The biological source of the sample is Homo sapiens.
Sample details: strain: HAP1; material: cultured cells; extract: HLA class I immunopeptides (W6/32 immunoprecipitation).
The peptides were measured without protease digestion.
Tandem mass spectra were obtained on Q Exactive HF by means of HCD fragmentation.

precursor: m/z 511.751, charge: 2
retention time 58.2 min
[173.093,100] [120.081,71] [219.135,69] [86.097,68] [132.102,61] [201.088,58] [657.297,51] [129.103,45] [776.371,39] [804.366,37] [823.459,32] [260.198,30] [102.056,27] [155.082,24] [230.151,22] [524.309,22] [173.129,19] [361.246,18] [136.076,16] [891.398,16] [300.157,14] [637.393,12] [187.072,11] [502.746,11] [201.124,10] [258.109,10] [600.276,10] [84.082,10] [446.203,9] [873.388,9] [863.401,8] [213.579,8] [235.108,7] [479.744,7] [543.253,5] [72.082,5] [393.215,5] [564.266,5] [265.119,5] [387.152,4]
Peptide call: REEAGGGFSL - strong
Calculated mass: 1021.4829 Da | Bonds covered: 5 of 9 | Protein's organism: Homo sapiens | Observed mass: 1021.487 Da
Interpreted peaks: y(1) (132.102), y(2) (219.135), b(5) (543.253), b(6) (600.276), b(7) (657.297), b(8) (804.366), b(9) (891.398), b(9)++ (446.203), y(2)-H2O (201.124), b(9)-H2O (873.388), a(8) (776.371), a(9) (863.401), prec-H2O++ (502.746), int. FS (235.108), imm(L/I) (86.097), imm(E) (102.056), imm(F) (120.081)
Looks chimeric with: AEGEIYTKL (2+), giving b(2) (201.088), b(3) (258.109), y(2) (260.198), y(3) (361.246), b(4) (387.152), y(4) (524.309), y(5) (637.393), y(7) (823.459)